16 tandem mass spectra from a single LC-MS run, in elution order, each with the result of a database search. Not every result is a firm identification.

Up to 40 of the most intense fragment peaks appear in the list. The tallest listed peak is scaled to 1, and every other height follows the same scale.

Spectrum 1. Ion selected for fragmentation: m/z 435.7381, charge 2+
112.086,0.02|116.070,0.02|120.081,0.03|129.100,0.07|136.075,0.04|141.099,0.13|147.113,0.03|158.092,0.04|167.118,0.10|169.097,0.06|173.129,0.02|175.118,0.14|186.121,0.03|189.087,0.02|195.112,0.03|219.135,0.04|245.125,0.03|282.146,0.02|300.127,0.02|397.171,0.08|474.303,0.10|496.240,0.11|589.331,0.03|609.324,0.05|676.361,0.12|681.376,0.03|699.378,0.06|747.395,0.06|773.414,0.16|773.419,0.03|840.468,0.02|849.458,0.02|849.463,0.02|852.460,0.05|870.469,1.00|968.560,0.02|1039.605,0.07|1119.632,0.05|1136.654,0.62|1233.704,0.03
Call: (+26.02)-PASDVLSR
Chance of being right: 85%
Competing matches: something else (prob. 15%)
Mods: an acetaldehyde adduct on the N-terminus; Mass error: +1.1 ppm; Backbone bonds with an ion: 7 of 7
Assigned peaks:
- R-NH3 immonium, 112.086
- y1-NH3, 158.092
- a2, 167.118
- y1, 175.118
- b2, 195.112
- y2-NH3, 245.125
- b3, 282.146
- b4, 397.171
- y4, 474.303
- b5, 496.240
- y5, 589.331
- b6, 609.324
- y6, 676.361
- y7, 747.395
- p, 870.469

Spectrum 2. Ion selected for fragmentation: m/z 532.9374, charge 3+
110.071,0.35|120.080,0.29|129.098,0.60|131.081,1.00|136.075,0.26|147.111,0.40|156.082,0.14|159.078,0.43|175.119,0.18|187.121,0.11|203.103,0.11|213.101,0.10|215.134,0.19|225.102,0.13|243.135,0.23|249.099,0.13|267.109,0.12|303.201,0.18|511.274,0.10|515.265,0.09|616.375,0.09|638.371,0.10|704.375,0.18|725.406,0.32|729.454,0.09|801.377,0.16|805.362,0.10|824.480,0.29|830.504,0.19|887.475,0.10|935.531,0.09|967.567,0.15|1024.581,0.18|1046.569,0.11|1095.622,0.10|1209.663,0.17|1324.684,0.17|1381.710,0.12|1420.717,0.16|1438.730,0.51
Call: SAGGN(+0.98)NAGHTIVVDGVK
Chance of being right: 70%
Competing matches: SAGGNN(+0.98)AGHTIVVDGVK (prob. 20%)
Localization is not certain.
Assigned peaks (best match):
- H immonium, 110.071
- a2, 131.081
- y1, 147.111
- b2, 159.078
- y3, 303.201
- y6, 616.375
- y7, 729.454
- y8, 830.504
- y9, 967.567
- y10, 1024.581
- y11, 1095.622
- y12, 1209.663
- y13, 1324.684
- y14, 1381.710
- y15-H2O, 1420.717
- y15, 1438.730

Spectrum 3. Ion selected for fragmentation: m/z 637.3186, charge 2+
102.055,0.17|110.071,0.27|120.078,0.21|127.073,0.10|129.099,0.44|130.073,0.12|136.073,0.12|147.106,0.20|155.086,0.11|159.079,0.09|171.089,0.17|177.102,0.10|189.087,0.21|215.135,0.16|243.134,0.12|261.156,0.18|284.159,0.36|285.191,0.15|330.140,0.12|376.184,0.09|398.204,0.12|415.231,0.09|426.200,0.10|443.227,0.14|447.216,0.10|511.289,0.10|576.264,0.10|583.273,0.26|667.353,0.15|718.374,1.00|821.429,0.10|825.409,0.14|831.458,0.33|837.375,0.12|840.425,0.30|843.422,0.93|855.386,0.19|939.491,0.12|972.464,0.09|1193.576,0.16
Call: STIEPGIEAN(+0.98)NK
Chance of being right: 95%
Mods: deamidation on N10; Molecular formula: C53H88N14O22; Mass error: +2.3 ppm; Backbone bonds with an ion: 7 of 11
Assigned peaks:
- E immonium, 102.055
- b2, 189.087
- y2, 261.156
- b3-H2O, 284.159
- y3, 376.184
- y4, 447.216
- y5, 576.264
- int(PGIEAN(+0.98)), 583.273
- y8-H2O, 825.409
- y8, 843.422
- y9, 972.464

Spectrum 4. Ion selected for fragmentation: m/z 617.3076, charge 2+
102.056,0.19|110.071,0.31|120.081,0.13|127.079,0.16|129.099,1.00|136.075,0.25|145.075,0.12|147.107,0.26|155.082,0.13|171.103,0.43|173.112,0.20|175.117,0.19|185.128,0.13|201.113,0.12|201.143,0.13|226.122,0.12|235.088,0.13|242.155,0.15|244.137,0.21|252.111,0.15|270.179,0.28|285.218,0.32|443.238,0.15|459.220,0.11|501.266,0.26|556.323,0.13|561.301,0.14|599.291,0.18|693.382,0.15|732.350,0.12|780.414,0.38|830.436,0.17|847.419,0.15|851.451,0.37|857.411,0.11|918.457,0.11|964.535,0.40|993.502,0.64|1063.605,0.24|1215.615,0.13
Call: unidentified

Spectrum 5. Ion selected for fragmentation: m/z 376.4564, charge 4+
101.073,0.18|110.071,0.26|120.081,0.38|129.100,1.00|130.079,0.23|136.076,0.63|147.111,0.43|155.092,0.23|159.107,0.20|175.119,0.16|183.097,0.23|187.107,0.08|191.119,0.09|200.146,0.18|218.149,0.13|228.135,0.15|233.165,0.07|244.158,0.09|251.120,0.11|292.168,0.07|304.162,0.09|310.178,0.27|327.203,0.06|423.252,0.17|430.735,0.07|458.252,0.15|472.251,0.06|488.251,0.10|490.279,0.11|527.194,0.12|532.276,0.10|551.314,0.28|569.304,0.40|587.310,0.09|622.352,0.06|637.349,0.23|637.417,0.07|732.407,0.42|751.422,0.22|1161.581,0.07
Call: LNISVDYKPSTHK isolated at M+1
Chance of being right: 75%
Competing matches: LNLSVDYKPSTHK isolated at M+1 (prob. 20%)
I/L variants: identical fragment masses.
Assigned peaks (best match):
- H immonium, 110.071
- Y immonium, 136.076
- y1, 147.111
- b2, 228.135
- y7^2, 430.735
- b8-H2O^2, 458.252
- y4, 472.251
- y8^2, 488.251
- y5, 569.304
- y10, 1161.581

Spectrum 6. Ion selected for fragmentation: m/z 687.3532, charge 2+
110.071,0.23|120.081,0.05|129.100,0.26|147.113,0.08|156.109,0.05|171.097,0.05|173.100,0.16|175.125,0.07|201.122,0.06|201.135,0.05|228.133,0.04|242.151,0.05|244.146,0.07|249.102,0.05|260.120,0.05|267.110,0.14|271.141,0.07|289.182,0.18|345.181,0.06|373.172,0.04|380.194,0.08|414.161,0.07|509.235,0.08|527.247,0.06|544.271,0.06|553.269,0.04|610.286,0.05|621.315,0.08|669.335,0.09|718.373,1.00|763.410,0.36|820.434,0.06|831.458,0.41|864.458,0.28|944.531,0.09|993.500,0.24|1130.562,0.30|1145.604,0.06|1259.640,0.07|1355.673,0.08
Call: IEHETPLFGSSR isolated at M+1
Chance of being right: 85%
Competing matches: something else (prob. 15%)
Mods: none; Molecular formula: C60H93N17O20; Backbone bonds with an ion: 5 of 11
Assigned peaks:
- H immonium, 110.071
- F immonium, 120.081
- b3, 380.194
- b4, 509.235
- y5, 553.269
- b5, 610.286
- y7, 763.410
- y8, 864.458
- y9, 993.500
- y10, 1130.562

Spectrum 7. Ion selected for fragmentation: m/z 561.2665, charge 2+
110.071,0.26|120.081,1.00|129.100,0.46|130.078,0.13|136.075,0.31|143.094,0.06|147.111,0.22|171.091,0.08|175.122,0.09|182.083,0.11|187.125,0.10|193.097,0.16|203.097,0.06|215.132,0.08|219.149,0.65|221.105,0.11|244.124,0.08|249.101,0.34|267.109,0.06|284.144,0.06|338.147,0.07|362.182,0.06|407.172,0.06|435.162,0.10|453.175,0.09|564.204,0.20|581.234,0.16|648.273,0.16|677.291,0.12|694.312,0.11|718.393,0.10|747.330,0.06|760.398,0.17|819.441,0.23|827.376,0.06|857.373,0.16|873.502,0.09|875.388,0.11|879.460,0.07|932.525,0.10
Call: FVQDAHELY
Chance of being right: 70%
Competing matches: something else (prob. 30%)
Assigned peaks:
- H immonium, 110.071
- F immonium, 120.081
- Y immonium, 136.075
- y1, 182.083
- a2, 219.149
- int(HE), 267.109
- int(AHE), 338.147
- int(DAHE), 453.175
- y6, 747.330
- b7, 827.376
- y7-H2O, 857.373
- y7, 875.388

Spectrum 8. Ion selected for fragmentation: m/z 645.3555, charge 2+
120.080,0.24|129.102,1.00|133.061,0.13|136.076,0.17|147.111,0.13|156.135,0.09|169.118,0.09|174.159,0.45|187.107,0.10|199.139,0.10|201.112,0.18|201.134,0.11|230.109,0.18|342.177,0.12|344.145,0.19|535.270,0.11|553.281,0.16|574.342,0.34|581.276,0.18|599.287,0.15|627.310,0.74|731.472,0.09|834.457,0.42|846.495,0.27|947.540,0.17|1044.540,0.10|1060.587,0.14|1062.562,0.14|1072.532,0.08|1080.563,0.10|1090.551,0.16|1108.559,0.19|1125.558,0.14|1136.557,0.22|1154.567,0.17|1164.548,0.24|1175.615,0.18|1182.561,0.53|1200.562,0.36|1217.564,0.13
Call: IDDVDITSIGLK isolated at M+1
Chance of being right: 90%
Mods: none; Molecular formula: C56H97N13O21; Backbone bonds with an ion: 6 of 11
Assigned peaks:
- y1-H2O, 129.102
- y1, 147.111
- b3, 344.145
- y7, 731.472
- y8, 846.495
- y10, 1060.587
- y11, 1175.615

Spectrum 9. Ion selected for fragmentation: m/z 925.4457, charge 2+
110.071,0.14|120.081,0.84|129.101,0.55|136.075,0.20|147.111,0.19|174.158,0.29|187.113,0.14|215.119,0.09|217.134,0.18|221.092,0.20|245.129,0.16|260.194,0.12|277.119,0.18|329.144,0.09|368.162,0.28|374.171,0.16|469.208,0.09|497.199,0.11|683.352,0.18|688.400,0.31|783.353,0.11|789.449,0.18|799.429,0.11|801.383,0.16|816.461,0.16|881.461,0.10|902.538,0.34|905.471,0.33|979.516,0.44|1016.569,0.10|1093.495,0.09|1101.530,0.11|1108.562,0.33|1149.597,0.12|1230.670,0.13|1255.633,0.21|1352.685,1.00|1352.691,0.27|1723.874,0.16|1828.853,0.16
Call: YGFEPFEYQGGSQVLK isolated at M+1
Chance of being right: 99%
Mods: none; Molecular formula: C87H121N19O26; Backbone bonds with an ion: 10 of 15
Assigned peaks:
- F immonium, 120.081
- y1-H2O, 129.101
- Y immonium, 136.075
- y1, 147.111
- int(PF-CO), 217.134
- b2, 221.092
- int(PF), 245.129
- y2, 260.194
- int(FE), 277.119
- b3, 368.162
- int(FEP), 374.171
- a4, 469.208
- b4, 497.199
- y7, 688.400
- y8-NH3, 799.429
- y8, 816.461
- y9, 979.516
- y10, 1108.562
- y11, 1255.633
- y12, 1352.685

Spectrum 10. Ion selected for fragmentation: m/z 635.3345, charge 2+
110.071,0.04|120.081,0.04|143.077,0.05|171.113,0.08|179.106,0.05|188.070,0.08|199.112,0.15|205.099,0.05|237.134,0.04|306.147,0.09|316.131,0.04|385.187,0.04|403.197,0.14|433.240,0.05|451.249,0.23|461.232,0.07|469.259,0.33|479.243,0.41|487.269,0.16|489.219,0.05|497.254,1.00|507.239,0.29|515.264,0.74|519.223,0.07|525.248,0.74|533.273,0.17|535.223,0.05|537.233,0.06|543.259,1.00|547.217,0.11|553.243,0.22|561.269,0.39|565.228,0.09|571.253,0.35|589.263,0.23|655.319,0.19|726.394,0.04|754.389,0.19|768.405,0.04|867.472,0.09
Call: VHEAAFVLPTW
Chance of being right: 90%
Mods: none; Molecular formula: C62H88N14O15; Mass error: -0.7 ppm; Backbone bonds with an ion: 6 of 10; Termini: one end was not made by the enzyme
Assigned peaks:
- H immonium, 110.071
- F immonium, 120.081
- y1, 205.099
- b2, 237.134
- y2, 306.147
- y3-H2O, 385.187
- y3, 403.197
- b6, 655.319
- a7, 726.394
- b7, 754.389
- b8, 867.472

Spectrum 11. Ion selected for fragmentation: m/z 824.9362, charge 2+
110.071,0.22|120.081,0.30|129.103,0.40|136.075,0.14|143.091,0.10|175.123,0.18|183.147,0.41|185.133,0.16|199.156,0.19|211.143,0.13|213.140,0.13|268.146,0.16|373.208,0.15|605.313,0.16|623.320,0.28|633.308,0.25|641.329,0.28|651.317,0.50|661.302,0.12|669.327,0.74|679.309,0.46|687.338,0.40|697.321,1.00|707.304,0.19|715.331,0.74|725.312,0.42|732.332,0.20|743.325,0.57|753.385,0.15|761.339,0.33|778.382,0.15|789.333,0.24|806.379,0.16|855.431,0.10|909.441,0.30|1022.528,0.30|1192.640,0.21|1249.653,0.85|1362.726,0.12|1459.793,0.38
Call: STPIGGLINQYLTDR isolated at M+1
Chance of being right: 90%
Mods: none; Molecular formula: C72H118N20O24; Backbone bonds with an ion: 6 of 14
Assigned peaks:
- Y immonium, 136.075
- y6-NH3, 778.382
- y7, 909.441
- y8, 1022.528
- y10, 1192.640
- y11, 1249.653
- y12, 1362.726
- y13, 1459.793

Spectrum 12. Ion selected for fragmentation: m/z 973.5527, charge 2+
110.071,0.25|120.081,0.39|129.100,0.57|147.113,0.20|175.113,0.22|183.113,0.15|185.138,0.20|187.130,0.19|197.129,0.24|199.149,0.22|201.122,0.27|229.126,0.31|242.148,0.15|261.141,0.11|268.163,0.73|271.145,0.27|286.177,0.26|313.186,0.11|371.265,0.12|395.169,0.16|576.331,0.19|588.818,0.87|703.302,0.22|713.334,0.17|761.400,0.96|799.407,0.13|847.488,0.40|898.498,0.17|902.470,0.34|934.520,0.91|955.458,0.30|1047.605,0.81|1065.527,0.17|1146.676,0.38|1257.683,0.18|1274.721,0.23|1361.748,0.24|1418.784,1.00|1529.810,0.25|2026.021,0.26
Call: LTALQGSQVISGLTSQLTK isolated at M+1
Chance of being right: 99%
Mods: none; Molecular formula: C84H149N23O29; Backbone bonds with an ion: 9 of 18
Assigned peaks:
- y1, 147.113
- int(IS-H2O), 183.113
- b2-H2O, 197.129
- int(IS), 201.122
- int(LQ), 242.148
- b3-H2O, 268.163
- b3, 286.177
- int(ALQ), 313.186
- y5, 576.331
- y8, 847.488
- b9, 898.498
- y9, 934.520
- y10, 1047.605
- y11, 1146.676
- y12, 1274.721
- y14, 1418.784
- y15-NH3, 1529.810

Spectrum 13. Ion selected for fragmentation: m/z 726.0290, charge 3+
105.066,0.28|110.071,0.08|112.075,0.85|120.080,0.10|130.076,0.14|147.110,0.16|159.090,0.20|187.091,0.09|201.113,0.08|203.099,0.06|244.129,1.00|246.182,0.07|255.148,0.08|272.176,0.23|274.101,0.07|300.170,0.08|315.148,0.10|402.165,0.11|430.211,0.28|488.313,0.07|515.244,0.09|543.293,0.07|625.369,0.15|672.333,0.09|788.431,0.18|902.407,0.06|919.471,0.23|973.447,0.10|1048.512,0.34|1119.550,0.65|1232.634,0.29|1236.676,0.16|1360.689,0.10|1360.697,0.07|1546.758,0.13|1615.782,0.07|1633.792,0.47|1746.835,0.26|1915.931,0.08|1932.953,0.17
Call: SK(+27.99)WLSGEQLAEMYHELVK
Chance of being right: 90%
Mods: formylation on K2; Molecular formula: C98H150N24O30S; Mass error: -0.9 ppm; Backbone bonds with an ion: 13 of 17
Assigned peaks:
- H immonium, 110.071
- W immonium, 159.090
- b2, 244.129
- y2, 246.182
- int(WL-CO), 272.176
- int(WL), 300.170
- int(SGEQ), 402.165
- b3, 430.211
- y4, 488.313
- b4, 543.293
- y5, 625.369
- y11-NH3^2, 672.333
- y6, 788.431
- y7, 919.471
- y8, 1048.512
- y9, 1119.550
- y10, 1232.634
- y11, 1360.697
- y13, 1546.758
- y14-H2O, 1615.782
- y14, 1633.792
- y16-NH3, 1915.931
- y16, 1932.953

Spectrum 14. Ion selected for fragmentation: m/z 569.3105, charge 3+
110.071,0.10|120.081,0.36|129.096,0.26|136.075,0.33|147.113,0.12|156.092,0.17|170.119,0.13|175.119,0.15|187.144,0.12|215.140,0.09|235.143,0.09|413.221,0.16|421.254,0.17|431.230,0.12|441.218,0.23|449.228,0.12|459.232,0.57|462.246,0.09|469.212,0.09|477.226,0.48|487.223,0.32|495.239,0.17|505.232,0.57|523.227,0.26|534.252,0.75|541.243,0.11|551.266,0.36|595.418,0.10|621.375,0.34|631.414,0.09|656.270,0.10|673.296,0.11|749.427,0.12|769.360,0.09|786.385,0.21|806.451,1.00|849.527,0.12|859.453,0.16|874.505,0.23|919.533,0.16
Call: MNEALNLLGQSIVFR isolated at M+1
Chance of being right: 99%
Mods: none; Molecular formula: C75H125N21O22S; Backbone bonds with an ion: 7 of 14
Assigned peaks:
- F immonium, 120.081
- y1, 175.119
- y3, 421.254
- b5-H2O, 541.243
- y5, 621.375
- b6-NH3, 656.270
- b6, 673.296
- y6, 749.427
- b7-NH3, 769.360
- b7, 786.385
- y7, 806.451
- y8, 919.533

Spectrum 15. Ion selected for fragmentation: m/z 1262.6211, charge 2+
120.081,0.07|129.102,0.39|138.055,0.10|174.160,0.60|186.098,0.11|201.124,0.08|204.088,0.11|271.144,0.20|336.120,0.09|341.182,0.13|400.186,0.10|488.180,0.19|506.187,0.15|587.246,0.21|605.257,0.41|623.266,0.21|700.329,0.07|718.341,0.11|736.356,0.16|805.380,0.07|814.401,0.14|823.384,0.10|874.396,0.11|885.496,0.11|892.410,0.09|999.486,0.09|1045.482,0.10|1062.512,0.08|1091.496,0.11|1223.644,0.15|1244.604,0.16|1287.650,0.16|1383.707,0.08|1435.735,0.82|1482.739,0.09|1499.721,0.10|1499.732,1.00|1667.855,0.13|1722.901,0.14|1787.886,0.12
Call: DGYSTVISSIPDWTDLSIM(+15.99)IHR isolated at M+2
Chance of being right: 90%
Mods: oxidation on M19; Molecular formula: C111H172N28O37S; Backbone bonds with an ion: 7 of 21
Assigned peaks:
- b3, 336.120
- b5-H2O, 506.187
- b6-H2O, 605.257
- b6, 623.266
- b7-H2O, 718.341
- b7, 736.356
- b8-H2O, 805.380
- b8, 823.384
- y7, 885.496
- b9-H2O, 892.410
- y10, 1287.650
- y12-CH4SO, 1435.735
- y12, 1499.732

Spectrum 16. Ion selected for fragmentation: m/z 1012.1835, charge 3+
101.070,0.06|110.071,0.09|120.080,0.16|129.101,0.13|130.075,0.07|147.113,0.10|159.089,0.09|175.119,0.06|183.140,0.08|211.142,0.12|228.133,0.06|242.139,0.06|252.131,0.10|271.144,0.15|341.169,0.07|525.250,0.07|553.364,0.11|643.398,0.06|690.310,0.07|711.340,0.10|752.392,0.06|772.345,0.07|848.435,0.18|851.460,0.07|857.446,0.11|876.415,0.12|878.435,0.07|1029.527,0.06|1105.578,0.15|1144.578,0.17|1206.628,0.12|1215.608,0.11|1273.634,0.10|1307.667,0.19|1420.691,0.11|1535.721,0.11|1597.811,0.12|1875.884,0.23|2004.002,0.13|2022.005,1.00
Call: EGDQLFSVPNEALLNVTTGSLGEVSSEIK isolated at M+1
Chance of being right: 85%
Competing matches: something else (prob. 15%)
Mods: none; Molecular formula: C131H213N33O49; Backbone bonds with an ion: 7 of 28
Assigned peaks:
- Q immonium, 101.070
- F immonium, 120.080
- y1-H2O, 129.101
- y1, 147.113
- b6, 690.310
- y8, 848.435
- b8, 876.415
- y11, 1105.578
- y12, 1206.628
- y13, 1307.667

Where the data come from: Digestion was done with trypsin.